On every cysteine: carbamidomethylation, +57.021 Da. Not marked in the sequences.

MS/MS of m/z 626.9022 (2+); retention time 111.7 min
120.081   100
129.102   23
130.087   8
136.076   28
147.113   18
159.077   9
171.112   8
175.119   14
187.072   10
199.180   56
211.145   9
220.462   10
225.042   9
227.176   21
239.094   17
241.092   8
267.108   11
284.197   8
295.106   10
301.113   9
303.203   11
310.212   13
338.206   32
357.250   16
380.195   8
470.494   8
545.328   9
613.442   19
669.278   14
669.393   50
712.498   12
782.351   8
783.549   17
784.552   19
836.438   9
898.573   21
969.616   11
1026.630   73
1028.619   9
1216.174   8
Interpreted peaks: y1 at 175.119; y5 at 613.442; y6 at 712.498; y7 at 783.549; y8 at 898.573; y9 at 969.616; y10 at 1026.630; b2 at 227.176; b3 at 284.197; a2 at 199.180
Suggested sequence: LLGADAVLLIVR
Certainty: very strong
Other candidates: none found
PTMs: none | Calculated monoisotopic mass: 1251.7915 Da | Mass error: -1.3 ppm | Intensity explained: 34% | Observed mass: 1251.790 Da | Order not shown by the fragments: L8-V11

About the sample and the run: Sample details: organism: Clostridium kluyveri-dominated enrichment culture; material: cell pellet; medium: mineral medium. Proteolysis was carried out with trypsin. Spectra from Q Exactive, fragmentation method HCD.